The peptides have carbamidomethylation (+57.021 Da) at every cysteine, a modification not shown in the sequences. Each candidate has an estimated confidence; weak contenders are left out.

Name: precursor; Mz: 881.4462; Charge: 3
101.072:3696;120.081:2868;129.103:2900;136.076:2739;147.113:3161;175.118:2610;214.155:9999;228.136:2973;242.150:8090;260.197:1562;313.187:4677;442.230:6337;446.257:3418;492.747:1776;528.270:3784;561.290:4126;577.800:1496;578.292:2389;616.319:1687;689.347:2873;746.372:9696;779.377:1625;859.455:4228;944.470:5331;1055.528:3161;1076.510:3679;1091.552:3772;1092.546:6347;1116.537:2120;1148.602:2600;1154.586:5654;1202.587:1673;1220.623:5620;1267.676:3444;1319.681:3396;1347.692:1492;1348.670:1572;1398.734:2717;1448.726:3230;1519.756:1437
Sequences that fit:
* VERPNPQYAVLMQEQLGGAN[Deamidated]GELK [0.98]
Chemical formula: C114H184N32O38S
Intensity explained: 45%
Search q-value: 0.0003
Organism: Clostridioides difficile
Precursor neutral mass: 2641.317 Da
Order taken from the database: V1-Y8, E14-Q15, G18-A19, G21-E22
Explained peaks: 101.072 imm. Q; 129.103 y1-H2O; 136.076 imm. Y; 147.113 y1; 228.136 int(LGG); 260.197 y2; 446.257 y4; 492.747 b8^2; 528.270 b9^2; 561.290 y5; 577.800 b10^2; 689.347 y7; 746.372 y8; 859.455 y9; 1055.528 b9; 1116.537 y11; 1154.586 b10; 1267.676 b11; 1398.734 b12

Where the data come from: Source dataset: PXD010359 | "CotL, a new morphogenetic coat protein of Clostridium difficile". Material from Clostridioides difficile 630 was analysed. Conditions of this sample: strain: 630; material: spores; extract: total spore proteins, urea 8 M. The digestion used trypsin. The measurements used Q Exactive HF as the mass spectrometer and HCD for fragmentation.